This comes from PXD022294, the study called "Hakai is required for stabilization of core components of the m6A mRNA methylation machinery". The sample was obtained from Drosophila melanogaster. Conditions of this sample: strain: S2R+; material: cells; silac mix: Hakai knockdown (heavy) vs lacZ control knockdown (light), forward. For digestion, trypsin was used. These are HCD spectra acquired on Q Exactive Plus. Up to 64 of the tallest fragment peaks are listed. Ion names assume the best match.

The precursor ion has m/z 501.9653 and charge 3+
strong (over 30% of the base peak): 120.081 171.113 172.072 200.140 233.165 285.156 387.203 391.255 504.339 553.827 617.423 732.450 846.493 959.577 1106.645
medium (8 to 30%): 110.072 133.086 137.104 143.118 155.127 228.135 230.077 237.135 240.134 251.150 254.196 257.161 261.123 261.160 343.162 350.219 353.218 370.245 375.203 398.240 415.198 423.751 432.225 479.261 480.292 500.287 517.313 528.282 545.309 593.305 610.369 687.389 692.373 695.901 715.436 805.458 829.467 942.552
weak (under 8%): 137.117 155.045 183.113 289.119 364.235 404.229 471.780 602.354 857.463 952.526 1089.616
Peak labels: y_1+ at 155.127; y_2+ at 254.196; y_3+ at 391.255; y_4+ at 504.339; y_5+ at 617.423; y_6+ at 732.450; y_7+ at 846.493; y_7++ at 423.751; y_8+ at 959.577; y_8++ at 480.292; y_9+ at 1106.645; y_9++ at 553.827; y_10++ at 610.369; y_12++ at 695.901; b_2+ at 171.113; b_3+ at 285.156; b_4+ at 398.240; b_5+ at 545.309; y_1-H2O+ at 137.117; y_7-NH3+ at 829.467; y_8-NH3+ at 942.552; y_8-NH3++ at 471.780; y_9-NH3+ at 1089.616; y_12-NH3++ at 687.389; b_5-NH3+ at 528.282; a_2+ at 143.118; a_3+ at 257.161; a_4+ at 370.245; a_5+ at 517.313; int. GN at 172.072; int. NL-CO at 200.140; int. NL at 228.135; int. ND at 230.077; int. LF-CO at 233.165; int. HV at 237.135; int. LH at 251.150; int. LF at 261.160; int. LND at 343.162; int. LHV at 350.219; int. LLH at 364.235; int. NLF at 375.203; int. GNLF at 432.225; int. DLLH at 479.261; immonium H at 110.072; immonium F at 120.081
Match: LGNLFLNDLLHVK[+8.0142]
Match confidence: 0.99
Modifications: a heavy SILAC label on K13 | Calculated mass: 1502.8700 Da | Matched intensity: 85% | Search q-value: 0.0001 | Organism: Drosophila melanogaster | Order taken from the database: none